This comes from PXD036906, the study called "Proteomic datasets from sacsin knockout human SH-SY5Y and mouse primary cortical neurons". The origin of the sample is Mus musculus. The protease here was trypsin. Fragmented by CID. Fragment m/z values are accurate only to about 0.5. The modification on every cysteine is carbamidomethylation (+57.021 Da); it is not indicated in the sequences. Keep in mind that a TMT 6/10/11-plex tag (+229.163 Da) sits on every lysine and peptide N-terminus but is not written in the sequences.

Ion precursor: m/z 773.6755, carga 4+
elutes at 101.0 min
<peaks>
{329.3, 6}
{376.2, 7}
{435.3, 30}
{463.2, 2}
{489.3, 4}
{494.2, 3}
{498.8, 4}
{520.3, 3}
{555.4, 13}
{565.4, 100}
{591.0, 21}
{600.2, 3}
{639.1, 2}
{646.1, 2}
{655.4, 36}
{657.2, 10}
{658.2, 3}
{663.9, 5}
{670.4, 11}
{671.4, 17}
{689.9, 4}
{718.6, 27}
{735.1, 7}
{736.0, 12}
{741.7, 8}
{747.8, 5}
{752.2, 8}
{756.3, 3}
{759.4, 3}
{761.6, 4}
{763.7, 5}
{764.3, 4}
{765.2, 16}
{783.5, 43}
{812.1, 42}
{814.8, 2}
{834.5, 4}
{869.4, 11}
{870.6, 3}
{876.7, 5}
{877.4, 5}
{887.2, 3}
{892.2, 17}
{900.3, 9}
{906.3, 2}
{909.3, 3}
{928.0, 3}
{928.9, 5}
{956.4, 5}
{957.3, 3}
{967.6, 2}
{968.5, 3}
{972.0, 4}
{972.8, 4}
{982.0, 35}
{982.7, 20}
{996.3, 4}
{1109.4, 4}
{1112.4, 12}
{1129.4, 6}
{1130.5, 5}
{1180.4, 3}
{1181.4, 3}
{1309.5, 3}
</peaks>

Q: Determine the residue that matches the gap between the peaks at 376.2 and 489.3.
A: For a gap of 113.1, the match is leucine or isoleucine (L/I), with residue mass 113.1.

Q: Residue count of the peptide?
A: Its length is 25 residues.

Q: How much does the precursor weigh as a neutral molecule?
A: Neutral mass: 3090.673 Da; formula: (m/z − 1.00728) × 4.

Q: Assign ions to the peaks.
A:
y1: 376.2
y2: 489.3
y4: 657.2
y6: 869.4
y6^2: 435.3
y8^2: 565.4
y10^2: 670.4
y12^2: 783.5
y13^2: 812.1
y14^2: 892.2
y15^2: 956.4
b4: 600.2
b5: 671.4
b8: 996.3
b9: 1109.4
b9^2: 555.4
b10^2: 591.0
b11: 1309.5
b11^2: 655.4
b17^2: 982.0
y8-NH3 or b19^2: 1112.4
y4 isotope: 658.2

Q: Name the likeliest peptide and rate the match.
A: SLVAAPVEIAECGPEPIPYPDPALK - very high, 99%

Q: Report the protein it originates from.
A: Neurobeachin (Nbea, Q9EPN1), residues 1739 to 1763.